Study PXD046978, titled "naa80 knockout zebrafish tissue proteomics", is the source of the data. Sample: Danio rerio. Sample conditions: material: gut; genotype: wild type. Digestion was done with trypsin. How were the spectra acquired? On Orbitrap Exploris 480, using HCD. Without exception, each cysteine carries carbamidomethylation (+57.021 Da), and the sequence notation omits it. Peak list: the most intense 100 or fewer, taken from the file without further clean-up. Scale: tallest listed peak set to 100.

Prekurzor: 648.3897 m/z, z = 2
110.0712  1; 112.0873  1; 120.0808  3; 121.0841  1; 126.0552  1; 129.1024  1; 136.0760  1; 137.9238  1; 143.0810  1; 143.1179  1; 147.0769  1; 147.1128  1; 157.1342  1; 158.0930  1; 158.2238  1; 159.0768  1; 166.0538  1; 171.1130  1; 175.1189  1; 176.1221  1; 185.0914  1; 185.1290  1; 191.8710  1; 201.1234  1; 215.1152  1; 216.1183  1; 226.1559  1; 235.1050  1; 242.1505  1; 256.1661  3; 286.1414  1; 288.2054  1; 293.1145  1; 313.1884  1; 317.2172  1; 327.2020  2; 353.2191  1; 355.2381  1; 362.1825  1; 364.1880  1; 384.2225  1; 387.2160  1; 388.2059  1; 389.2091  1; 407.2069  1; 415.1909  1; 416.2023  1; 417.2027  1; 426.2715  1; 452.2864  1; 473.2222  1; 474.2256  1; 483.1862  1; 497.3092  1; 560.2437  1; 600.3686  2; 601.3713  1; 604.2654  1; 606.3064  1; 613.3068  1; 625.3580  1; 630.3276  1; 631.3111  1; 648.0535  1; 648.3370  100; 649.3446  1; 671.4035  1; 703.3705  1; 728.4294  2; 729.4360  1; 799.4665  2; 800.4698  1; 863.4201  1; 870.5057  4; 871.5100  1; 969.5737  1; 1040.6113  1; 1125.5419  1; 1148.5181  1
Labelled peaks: 147.1128 y1; 317.2172 y3; 600.3686 y6; 671.4035 y7; 728.4294 y8; 799.4665 y9; 870.5057 y10; 969.5737 y11; 1040.6113 y12; 185.1290 b2; 256.1661 b3; 327.2020 b4; 426.2715 b5; 497.3092 b6; 129.1024 y1-18; 157.1342 a2; 143.0810 internal-AA; 143.1179 internal-AV-28; 171.1130 internal-AV; 185.0914 internal-PS; 242.1505 internal-AAV; 313.1884 internal-AAVA; 601.3713 y6 isotope; 729.4360 y8 isotope; 800.4698 y9 isotope; 871.5100 y10 isotope
Assignment: ALAAVAAGAPSVGIK
Match confidence: 99%
Calculated monoisotopic mass: 1294.7609 Da
Precursor error: +3.1 ppm
Explained intensity: 18%
Bond coverage: 10 of 14
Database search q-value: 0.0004
Residues whose order the peaks leave open: A1-L2, P10-V12, G13-I14